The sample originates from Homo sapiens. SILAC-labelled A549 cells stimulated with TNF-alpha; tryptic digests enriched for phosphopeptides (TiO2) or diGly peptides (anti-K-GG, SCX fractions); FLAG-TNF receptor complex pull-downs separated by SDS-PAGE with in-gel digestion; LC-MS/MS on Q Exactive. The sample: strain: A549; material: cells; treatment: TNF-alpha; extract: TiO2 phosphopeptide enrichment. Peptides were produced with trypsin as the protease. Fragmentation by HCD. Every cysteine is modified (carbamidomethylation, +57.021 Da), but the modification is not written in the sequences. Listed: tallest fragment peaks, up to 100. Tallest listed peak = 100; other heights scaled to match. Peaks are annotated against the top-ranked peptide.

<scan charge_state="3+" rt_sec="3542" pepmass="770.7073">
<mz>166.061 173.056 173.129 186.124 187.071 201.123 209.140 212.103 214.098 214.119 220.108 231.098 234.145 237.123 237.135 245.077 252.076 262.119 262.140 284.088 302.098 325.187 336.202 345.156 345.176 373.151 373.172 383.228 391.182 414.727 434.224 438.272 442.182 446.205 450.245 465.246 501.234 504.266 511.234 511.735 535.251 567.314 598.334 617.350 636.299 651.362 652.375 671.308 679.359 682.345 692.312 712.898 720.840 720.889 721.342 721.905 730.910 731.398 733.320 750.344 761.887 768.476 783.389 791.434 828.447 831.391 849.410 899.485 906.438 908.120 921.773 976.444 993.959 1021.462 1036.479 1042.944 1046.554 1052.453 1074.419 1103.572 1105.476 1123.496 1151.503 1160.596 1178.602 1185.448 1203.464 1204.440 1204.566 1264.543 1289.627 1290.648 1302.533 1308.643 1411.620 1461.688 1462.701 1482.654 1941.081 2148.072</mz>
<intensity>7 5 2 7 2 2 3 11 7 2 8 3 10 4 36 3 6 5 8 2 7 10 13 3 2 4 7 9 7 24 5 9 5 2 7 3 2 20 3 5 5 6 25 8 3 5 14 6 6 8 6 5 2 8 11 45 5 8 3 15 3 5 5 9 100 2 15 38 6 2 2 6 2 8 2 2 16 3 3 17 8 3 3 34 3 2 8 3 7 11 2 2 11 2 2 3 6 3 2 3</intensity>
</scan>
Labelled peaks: 262.140 = y2 +N(deam)K, 391.182 = y3 +E, 504.266 = y4 +L, 617.350 = y5 +I, 731.398 = y6 +N, 828.447 = y7 +P, 414.727 = y7^2, 899.485 = y8 +A, 450.245 = y8^2, 1046.554 = y9 +F, 1103.572 = y10 +G, 1160.596 = y11 +G, 1289.627 = y12 +E, 1461.688 = y14 +GD, 535.251 = b5, 636.299 = b6 +T, 750.344 = b7 +N, 849.410 = b8 +V, 906.438 = b9 +G, 1021.462 = b10 +D, 511.234 = b10^2, 1264.543 = b13 +EGG, 1411.620 = b14 +F, 1482.654 = b15 +A, 373.172 = y3-H2O, 446.205 = b4-H2O, 733.320 = b7-NH3, 173.056 = internal GD, 186.124 = internal GK, 187.071 = internal DA, 212.103 = internal PN, 214.119 = internal NV, 245.077 = internal DE, 262.119 = internal GGF, 284.088 = internal GDE-H2O, 302.098 = internal GDE, 325.187 = internal PNI, 438.272 = internal PNIL, 567.314 = internal PNILE, 682.345 = internal PNILEN(deam)
Sequences that fit:
- YGKDATNVGDEGGFAPNILEN(deam)K [0.99]
Mods: deamidation on N21
Monoisotopic mass: 2309.0812 Da
Precursor error: +8.2 ppm
Matched intensity: 54%
Bonds covered: 16 of 21
From protein: Alpha-enolase (ENO1, P06733)
Position in protein: 200-221
Residues the ladder does not order: Y1-A5, N21-K22